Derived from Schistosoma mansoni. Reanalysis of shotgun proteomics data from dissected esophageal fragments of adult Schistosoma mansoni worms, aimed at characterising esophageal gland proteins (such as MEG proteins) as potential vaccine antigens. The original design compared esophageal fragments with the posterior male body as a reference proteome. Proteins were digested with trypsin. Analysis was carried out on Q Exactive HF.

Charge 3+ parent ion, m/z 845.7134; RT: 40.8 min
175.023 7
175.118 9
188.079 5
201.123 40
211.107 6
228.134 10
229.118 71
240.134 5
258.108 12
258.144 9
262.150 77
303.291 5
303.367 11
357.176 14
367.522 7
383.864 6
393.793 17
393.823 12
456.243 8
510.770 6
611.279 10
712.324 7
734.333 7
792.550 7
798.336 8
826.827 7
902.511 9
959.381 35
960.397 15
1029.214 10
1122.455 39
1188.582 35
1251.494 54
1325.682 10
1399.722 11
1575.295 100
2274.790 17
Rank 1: VEVQEIGTGDQKEYSC[Carbamidomethyl]TAYDSR
Reliability: probable
Formula: C105H163N29O42S
Monoisotopic mass: 2534.1231 Da
Explained intensity: 57%
Bond coverage: 9 of 21
Measured neutral mass: 2534.118 Da
Residues the ladder does not order: V1-E2, V3-Q4, E5-K12, S15-C16, A18-D20
Annotated peaks: 262.150 -> y2 | 229.118 -> b2 | 1251.494 -> y10 | 201.123 -> a2 | 1122.455 -> y9 | 959.381 -> y8 | 357.176 -> int EVQ | 258.108 -> int QE | 611.279 -> y5 | 228.134 -> int VQ | 175.118 -> y1 | 258.144 -> int KE | 456.243 -> b4 | 712.324 -> y6 | 211.107 -> b2-H2O | 240.134 -> int KE-H2O